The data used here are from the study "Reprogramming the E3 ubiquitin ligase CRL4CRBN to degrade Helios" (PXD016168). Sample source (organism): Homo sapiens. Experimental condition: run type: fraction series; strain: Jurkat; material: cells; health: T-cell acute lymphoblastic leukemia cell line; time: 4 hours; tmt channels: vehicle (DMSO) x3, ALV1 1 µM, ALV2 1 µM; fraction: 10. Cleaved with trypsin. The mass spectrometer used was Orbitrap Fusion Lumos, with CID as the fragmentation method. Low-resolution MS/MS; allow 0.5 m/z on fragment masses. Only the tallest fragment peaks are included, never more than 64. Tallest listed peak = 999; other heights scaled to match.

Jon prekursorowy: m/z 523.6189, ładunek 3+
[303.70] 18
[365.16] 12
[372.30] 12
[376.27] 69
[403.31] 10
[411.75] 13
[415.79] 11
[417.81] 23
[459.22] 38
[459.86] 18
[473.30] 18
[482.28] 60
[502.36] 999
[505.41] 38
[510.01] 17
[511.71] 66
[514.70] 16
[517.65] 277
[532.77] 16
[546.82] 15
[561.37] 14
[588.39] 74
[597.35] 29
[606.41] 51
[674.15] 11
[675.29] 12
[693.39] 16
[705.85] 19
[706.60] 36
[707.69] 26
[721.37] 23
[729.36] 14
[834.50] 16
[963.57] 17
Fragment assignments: y1 +K(tmt) 376.27, y2 +E 505.41, y3 +T 606.41, b4 721.37, b5 +L 834.50, b5++ 417.81, b6 +E 963.57, b6++ 482.28, b8++ +TE 597.35, precursor-H2O+++ 517.65
Possible sequences:
1. (tmt)-MTVC(cam)LETEK(tmt) - 99%
Modifications: a TMT 6/10/11-plex tag on the N-terminus, carbamidomethylation on C4 and a TMT 6/10/11-plex tag on K9 | Chemical formula: C61[13C]8H119N13[15N]2O21S2 | Theoretical neutral mass: 1567.8355 Da | Cleavages seen: 5 of 8 | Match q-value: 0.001 | Protein: Biliverdin reductase A (BLVRA, P53004) | Residues: 201-209 | Taxon: Homo sapiens | Neutral mass: 1567.835 Da